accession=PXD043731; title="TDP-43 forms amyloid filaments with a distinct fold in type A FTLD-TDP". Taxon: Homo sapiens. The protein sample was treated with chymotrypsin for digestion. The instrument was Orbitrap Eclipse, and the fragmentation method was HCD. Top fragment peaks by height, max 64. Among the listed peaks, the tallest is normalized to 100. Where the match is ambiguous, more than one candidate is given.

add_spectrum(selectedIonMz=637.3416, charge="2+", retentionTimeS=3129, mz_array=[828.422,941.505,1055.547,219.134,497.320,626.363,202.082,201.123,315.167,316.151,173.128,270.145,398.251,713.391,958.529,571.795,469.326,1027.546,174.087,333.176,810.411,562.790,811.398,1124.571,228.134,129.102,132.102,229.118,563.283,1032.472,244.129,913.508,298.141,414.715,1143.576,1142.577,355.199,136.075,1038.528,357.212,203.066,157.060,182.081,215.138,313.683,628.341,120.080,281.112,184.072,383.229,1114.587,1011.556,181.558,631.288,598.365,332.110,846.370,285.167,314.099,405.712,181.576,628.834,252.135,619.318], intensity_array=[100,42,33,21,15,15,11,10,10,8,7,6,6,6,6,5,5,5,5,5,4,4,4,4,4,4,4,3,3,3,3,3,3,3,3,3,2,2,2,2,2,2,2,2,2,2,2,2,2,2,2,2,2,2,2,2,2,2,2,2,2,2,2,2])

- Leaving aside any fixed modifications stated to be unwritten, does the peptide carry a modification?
  The answer is no.

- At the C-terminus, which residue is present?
  Leucine or isoleucine, symbol L/I.

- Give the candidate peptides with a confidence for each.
  1) RQLVESDINSL | 99%

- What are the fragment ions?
  132.102 y1
174.087 internal-NS-CO
184.072 internal-NS-H2O
201.123 y2-H2O
202.082 internal-NS
203.066 internal-SD
219.134 y2
228.134 internal-IN
229.118 internal-VE
285.167 b2
313.683 b5 2+
314.099 internal-ESD-H2O
315.167 y3-H2O
316.151 y3-NH3
332.110 internal-ESD
333.176 y3
398.251 b3
405.712 b7-H2O 2+
414.715 b7 2+
469.326 a4
497.320 b4
562.790 b10-H2O 2+
563.283 b10-NH3 2+
571.795 b10 2+
598.365 a5
626.363 b5
628.341 precursor-H2O 2+
628.834 precursor-NH3 2+
631.288 y6-NH3
713.391 b6
810.411 b7-H2O
811.398 b7-NH3
828.422 b7
913.508 a8
941.505 b8
1038.528 b9-NH3
1055.547 b9
1114.587 a10
1124.571 b10-H2O
1142.577 b10
1143.576 b10 13C

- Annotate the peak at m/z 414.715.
  m/z 414.715 = b7 2+; the first 7 residues (RQLVESD), charge 2+.

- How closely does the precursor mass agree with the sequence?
  Calculated m/z: 637.3410; error: +1.0 ppm.

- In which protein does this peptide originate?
  Keratin, type I cuticular Ha3-II (KRT33B, Q14525), residues 152 to 162.

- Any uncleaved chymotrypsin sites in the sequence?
  Cleavage was missed after L3, for a total of 1.